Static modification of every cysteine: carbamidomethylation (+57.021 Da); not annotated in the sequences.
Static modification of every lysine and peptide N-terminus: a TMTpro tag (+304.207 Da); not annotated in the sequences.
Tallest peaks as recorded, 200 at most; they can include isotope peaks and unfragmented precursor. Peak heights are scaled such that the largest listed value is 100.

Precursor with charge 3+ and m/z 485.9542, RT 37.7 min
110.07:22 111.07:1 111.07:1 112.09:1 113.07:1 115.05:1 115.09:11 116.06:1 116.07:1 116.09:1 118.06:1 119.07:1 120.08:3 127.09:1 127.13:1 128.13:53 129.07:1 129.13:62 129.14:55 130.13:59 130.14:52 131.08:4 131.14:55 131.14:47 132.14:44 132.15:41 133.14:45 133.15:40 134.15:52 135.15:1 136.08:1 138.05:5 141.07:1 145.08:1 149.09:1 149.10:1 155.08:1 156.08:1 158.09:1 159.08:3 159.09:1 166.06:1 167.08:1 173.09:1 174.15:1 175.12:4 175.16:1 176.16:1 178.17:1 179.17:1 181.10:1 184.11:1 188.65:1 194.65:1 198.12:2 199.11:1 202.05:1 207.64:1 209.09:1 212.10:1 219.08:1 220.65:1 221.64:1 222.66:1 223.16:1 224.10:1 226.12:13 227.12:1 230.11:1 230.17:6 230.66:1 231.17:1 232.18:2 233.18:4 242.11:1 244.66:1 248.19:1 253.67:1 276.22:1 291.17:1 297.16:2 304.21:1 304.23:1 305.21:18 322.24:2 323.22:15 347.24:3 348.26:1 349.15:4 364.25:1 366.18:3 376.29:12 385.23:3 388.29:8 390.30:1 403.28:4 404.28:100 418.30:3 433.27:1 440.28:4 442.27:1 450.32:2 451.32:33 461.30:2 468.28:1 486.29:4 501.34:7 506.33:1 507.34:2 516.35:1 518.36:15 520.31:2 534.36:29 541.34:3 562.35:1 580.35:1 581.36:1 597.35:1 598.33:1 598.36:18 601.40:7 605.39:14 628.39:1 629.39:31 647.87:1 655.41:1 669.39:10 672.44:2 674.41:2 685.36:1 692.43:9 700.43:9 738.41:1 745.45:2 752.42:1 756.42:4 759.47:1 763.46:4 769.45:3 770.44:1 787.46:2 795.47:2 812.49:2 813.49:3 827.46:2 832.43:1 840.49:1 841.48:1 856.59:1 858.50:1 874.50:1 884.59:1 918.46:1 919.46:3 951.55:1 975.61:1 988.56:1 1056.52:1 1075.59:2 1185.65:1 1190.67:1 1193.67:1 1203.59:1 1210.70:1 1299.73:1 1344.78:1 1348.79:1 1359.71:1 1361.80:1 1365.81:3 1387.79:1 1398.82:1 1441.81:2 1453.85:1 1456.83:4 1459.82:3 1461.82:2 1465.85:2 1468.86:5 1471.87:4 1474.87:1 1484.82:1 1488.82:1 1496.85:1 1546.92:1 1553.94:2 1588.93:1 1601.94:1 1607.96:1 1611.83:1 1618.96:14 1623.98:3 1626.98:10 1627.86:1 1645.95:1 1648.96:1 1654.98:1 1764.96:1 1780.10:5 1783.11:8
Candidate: VPQASAM(ox)K
Confidence in the match: 99%
Modifications: oxidation on M7; Formula: C51[13C]14H112N12[15N]4O18S; Monoisotopic mass: 1454.8412 Da; Intensity explained: 76%; Bond coverage: 7 of 7; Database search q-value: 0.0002; Organism: Rattus norvegicus; Measured neutral mass: 1454.841 Da
Peak annotations: 451.32 -> y1; 598.36 -> y2; 669.39 -> y3; 756.42 -> y4; 827.46 -> y5; 404.28 -> b1; 501.34 -> b2; 629.39 -> b3; 700.43 -> b4; 787.46 -> b5; 858.50 -> b6; 534.36 -> y2-CH4SO; 580.35 -> y2-H2O; 291.17 -> y2-NH3++; 605.39 -> y3-CH4SO; 692.43 -> y4-CH4SO; 738.41 -> y4-H2O; 763.46 -> y5-CH4SO; 769.45 -> b5-H2O; 770.44 -> b5-NH3; 840.49 -> b6-H2O; 841.48 -> b6-NH3; 376.29 -> a1; 601.40 -> a3; 672.44 -> a4; 759.47 -> a5; 131.08 -> AS-CO internal; 141.07 -> AS-H2O internal; 159.08 -> AS internal; 198.12 -> PQ-CO internal; 212.10 -> ASA-H2O internal; 219.08 -> AM(ox) internal; 226.12 -> PQ internal; 230.11 -> ASA internal; 297.16 -> PQA internal; 305.21 -> cleaved tag; 127.13 -> reporter ion; 128.13 -> reporter ion; 129.13 -> reporter ion; 129.14 -> reporter ion; 130.13 -> reporter ion; 130.14 -> reporter ion; 131.14 -> reporter ion; 131.14 -> reporter ion; 132.14 -> reporter ion; 132.15 -> reporter ion; 133.14 -> reporter ion; 133.15 -> reporter ion; 134.15 -> reporter ion; 135.15 -> reporter ion; 227.12 -> PQ internal isotope

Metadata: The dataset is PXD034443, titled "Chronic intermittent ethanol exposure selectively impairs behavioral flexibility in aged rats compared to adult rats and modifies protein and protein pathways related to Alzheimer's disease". organism=Rattus norvegicus. The sample: material: hippocampus; time: aged (70 weeks old at start); tmt mix: ethanol gavage and water gavage rats; fraction: 8. Digestion of the proteins employed trypsin. Data were collected on Q Exactive HF.